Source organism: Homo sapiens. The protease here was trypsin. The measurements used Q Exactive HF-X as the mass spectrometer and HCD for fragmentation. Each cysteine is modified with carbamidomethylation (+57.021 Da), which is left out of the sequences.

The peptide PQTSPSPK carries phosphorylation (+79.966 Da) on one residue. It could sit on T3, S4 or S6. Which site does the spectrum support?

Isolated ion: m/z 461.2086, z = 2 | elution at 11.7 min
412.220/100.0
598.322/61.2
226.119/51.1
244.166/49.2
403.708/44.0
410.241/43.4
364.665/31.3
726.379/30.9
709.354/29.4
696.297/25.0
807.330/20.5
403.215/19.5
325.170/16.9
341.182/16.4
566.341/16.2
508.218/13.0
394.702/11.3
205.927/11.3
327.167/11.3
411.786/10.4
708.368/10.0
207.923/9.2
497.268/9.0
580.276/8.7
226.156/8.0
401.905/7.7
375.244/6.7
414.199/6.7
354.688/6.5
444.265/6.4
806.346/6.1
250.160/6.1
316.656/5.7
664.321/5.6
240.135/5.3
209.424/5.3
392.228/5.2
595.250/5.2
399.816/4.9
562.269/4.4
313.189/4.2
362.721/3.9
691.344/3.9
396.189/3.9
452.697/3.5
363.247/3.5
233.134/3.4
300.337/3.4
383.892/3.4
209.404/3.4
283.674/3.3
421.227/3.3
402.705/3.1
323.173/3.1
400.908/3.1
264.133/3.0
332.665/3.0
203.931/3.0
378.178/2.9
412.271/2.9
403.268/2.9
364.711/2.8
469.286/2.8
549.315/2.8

Ion evidence (b4 at 414.199 and y4 at 508.218) fits S6, not S4. The observation of b3 at 327.167, b4 at 414.199 and y4 at 508.218 is consistent with S6 and inconsistent with T3. The site of modification is S6; the peptide is PQTSPS(+79.97)PK.

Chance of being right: 0.99
Annotation: 412.220 [precursor-98^2] | 598.322 [y6-98] | 226.119 [b2] | 244.166 [y2] | 410.241 [y4-98] | 726.379 [y7-98] | 696.297 [y6] | 807.330 [y7-17] | 508.218 [y4] | 327.167 [b3] | 497.268 [y5-98] | 580.276 [b6-98] | 226.156 [y2-18] | 414.199 [b4] | 806.346 [y7-18] | 595.250 [y5] | 313.189 [y3-98] | 396.189 [b4-18] | 452.697 [precursor-17^2]